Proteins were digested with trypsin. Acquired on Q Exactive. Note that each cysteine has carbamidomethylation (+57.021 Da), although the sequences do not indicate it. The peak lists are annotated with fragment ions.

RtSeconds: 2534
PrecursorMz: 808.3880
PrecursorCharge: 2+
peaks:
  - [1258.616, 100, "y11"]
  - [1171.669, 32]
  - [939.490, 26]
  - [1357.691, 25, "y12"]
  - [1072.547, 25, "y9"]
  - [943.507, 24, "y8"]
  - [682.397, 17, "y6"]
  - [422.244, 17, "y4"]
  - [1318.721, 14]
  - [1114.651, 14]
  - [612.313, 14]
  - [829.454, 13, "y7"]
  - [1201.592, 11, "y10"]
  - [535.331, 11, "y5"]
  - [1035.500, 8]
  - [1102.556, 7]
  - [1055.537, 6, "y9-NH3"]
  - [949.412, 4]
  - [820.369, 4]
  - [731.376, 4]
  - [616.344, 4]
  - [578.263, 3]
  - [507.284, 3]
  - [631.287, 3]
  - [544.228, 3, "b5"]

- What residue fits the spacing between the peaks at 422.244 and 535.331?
  Gap: 113.087 | Match: leucine or isoleucine (L/I) | Residue mass: 113.084

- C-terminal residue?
  K, lysine.

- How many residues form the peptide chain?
  14 amino acid residues.

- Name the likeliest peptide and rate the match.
  EEVGEENFFLFGAK (almost certain, 99%)

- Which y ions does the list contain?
  y4, y5, y6, y7, y8, y9, y10, y11 and y12.

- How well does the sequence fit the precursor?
  The calculated m/z equals 808.3856; accordingly, the error equals +3.0 ppm.

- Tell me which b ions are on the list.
  b5.

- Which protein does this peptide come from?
  Alpha-glucan phosphorylase 1 (PHS1, Q9LIB2), residues 829 to 842 (shared; other genes: 5).